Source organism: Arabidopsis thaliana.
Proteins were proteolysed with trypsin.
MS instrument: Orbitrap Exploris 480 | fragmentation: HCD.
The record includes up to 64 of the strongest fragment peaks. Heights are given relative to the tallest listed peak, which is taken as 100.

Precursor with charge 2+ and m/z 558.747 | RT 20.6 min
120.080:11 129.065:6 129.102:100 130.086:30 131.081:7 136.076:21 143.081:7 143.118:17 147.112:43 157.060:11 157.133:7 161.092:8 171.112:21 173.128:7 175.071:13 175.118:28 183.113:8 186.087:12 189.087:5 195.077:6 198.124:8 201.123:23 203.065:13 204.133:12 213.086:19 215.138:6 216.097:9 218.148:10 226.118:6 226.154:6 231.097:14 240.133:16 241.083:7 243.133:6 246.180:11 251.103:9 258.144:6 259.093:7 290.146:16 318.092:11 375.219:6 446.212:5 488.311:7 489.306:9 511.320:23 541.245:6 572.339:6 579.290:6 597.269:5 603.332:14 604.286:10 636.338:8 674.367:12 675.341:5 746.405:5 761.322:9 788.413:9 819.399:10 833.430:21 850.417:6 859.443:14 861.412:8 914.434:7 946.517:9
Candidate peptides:
1) SDDYM(+15.99)ASLAK: very strong, 99%
Chemical formula: C46H73N11O19S
Bond coverage: 6 of 9
Measured neutral mass: 1115.479 Da
Residues the ladder does not order: S1-D2, A6-L8
Assigned peaks:
120.080 11 ?
129.065 6 ?
129.102 100 y1-H2O
130.086 30 y1-NH3
131.081 7 ?
136.076 21 immonium Y
143.081 7 ?
143.118 17 ?
147.112 43 y1
157.060 11 ?
157.133 7 ?
161.092 8 ?
171.112 21 ?
173.128 7 ?
175.071 13 a2
175.118 28 ?
183.113 8 ?
186.087 12 ?
189.087 5 ?
195.077 6 ?
198.124 8 ?
201.123 23 y2-NH3
203.065 13 b2
204.133 12 ?
213.086 19 ?
215.138 6 ?
216.097 9 ?
218.148 10 y2
226.118 6 ?
226.154 6 ?
231.097 14 ?
240.133 16 ?
241.083 7 ?
243.133 6 ?
246.180 11 ?
251.103 9 ?
258.144 6 ?
259.093 7 ?
290.146 16 ?
318.092 11 b3
375.219 6 ?
446.212 5 ?
488.311 7 ?
489.306 9 y5
511.320 23 ?
541.245 6 ?
572.339 6 y6-CH4SO
579.290 6 ?
597.269 5 ?
603.332 14 ?
604.286 10 ?
636.338 8 y6
674.367 12 ?
675.341 5 ?
746.405 5 ?
761.322 9 ?
788.413 9 ?
819.399 10 ?
833.430 21 ?
850.417 6 ?
859.443 14 ?
861.412 8 ?
914.434 7 y8
946.517 9 ?